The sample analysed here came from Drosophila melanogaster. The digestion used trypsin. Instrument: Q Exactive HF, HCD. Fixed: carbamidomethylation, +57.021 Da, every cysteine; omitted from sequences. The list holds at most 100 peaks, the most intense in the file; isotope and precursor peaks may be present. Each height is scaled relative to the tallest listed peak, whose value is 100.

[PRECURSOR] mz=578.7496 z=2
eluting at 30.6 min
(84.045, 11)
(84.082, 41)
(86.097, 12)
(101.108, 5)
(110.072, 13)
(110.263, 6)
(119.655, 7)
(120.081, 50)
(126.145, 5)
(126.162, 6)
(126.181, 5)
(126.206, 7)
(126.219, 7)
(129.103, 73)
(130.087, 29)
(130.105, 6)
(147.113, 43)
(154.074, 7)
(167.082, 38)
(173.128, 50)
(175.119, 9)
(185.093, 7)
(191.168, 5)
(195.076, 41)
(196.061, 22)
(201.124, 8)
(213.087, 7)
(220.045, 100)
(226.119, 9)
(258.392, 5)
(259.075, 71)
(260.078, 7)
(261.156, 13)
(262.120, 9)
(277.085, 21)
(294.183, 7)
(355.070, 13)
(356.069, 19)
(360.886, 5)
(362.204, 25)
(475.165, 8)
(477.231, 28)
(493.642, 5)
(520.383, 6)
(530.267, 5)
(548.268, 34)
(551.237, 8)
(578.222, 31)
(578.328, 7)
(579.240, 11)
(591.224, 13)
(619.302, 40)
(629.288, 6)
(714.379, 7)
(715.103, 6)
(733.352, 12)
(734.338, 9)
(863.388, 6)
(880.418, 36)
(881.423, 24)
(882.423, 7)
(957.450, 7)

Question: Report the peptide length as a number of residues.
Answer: 10 residues in total.

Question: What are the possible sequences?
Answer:
#1 EM[+15.9949]FNAADTNK, 99%

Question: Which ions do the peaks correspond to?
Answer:
m/z 84.045: Imm-E-18
m/z 84.082: Imm-K-17
m/z 101.108: Imm-K
m/z 120.081: Imm-F
m/z 129.103: y1-18
m/z 130.087: y1-17
m/z 130.105: y1-18 isotope
m/z 147.113: y1
m/z 213.087: b2-64
m/z 259.075: b2-18
m/z 260.078: b2-18 isotope
m/z 261.156: y2
m/z 262.120: internal FN
m/z 277.085: b2
m/z 362.204: y3
m/z 477.231: y4
m/z 548.268: y5
m/z 591.224: b5-18
m/z 619.302: y6
m/z 733.352: y7
m/z 863.388: y8-17
m/z 880.418: y8
m/z 881.423: y8 isotope
m/z 882.423: y8 2nd isotope

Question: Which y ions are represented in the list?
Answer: y1, y2, y3, y4, y5, y6, y7 and y8.

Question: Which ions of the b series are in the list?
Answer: b2.

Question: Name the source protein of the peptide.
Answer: Reticulocalbin-3 (CG9112, Q7K1W8), residues 185 to 194.